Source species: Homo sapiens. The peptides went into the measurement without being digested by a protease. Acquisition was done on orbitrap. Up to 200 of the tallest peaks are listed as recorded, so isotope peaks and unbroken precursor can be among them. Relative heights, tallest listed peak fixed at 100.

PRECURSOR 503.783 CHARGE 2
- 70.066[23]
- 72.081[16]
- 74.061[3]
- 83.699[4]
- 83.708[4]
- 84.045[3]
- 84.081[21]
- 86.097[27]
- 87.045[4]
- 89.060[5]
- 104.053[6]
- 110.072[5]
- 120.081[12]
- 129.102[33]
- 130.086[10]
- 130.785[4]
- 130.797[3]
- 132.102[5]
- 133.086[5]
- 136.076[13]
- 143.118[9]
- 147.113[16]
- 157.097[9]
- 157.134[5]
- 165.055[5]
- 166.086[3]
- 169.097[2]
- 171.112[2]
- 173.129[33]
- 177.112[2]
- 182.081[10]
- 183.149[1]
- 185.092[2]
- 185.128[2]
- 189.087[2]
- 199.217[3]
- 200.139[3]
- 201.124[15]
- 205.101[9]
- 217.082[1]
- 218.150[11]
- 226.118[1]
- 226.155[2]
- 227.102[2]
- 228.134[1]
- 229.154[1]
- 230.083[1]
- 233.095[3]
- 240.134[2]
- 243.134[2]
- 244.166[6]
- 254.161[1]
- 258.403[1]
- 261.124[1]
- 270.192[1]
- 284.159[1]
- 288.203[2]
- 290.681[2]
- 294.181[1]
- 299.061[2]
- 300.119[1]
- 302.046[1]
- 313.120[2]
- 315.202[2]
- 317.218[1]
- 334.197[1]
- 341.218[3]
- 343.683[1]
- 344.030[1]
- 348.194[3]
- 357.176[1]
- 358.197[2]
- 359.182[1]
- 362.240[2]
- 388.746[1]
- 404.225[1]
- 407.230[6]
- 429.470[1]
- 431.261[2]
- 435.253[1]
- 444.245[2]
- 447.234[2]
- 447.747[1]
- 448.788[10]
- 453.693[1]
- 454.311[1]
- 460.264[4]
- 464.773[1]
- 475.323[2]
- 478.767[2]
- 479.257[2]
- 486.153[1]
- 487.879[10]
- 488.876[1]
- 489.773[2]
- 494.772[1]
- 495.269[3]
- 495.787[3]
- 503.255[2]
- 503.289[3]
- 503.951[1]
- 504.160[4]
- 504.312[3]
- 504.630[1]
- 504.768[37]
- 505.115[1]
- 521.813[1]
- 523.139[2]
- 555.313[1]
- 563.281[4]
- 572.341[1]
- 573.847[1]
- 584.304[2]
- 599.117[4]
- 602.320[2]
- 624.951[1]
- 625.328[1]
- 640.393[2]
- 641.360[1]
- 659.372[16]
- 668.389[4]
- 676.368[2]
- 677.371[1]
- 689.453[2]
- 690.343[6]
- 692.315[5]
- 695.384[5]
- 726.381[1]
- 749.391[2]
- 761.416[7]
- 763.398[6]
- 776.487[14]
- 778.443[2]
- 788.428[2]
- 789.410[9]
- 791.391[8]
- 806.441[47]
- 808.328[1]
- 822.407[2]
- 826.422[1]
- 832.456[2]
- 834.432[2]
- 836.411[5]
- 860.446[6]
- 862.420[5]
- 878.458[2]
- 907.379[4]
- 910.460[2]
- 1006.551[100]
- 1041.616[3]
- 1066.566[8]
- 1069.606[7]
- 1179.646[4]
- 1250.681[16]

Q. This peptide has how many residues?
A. A total of 9 residues.

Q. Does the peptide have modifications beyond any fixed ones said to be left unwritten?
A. No.

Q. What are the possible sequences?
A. SLFSKEAPK - firm, 99%

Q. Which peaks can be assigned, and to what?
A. 70.066 -> imm(P); 84.045 -> imm(E-H2O); 84.081 -> imm(K-NH3); 86.097 -> imm(L/I); 120.081 -> imm(F); 129.102 -> y1-H2O; 130.086 -> y1-NH3; 147.113 -> y1; 173.129 -> a2; 201.124 -> b2; 226.155 -> y2-H2O; 244.166 -> y2; 315.202 -> y3; 348.194 -> b3; 444.245 -> y4; 460.264 -> y8²⁺; 494.772 -> precursor-H2O²⁺; 495.269 -> precursor-NH3²⁺; 555.313 -> y5-NH3; 572.341 -> y5; 641.360 -> y6-H2O; 659.372 -> y6; 763.398 -> b7; 788.428 -> y7-H2O; 789.410 -> y7-NH3; 806.441 -> y7; 832.456 -> a8; 860.446 -> b8; 1006.551 -> precursor

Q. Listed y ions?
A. y1, y2, y3, y4, y5, y6, y7 and y8.

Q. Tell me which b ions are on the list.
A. b2, b3, b7 and b8.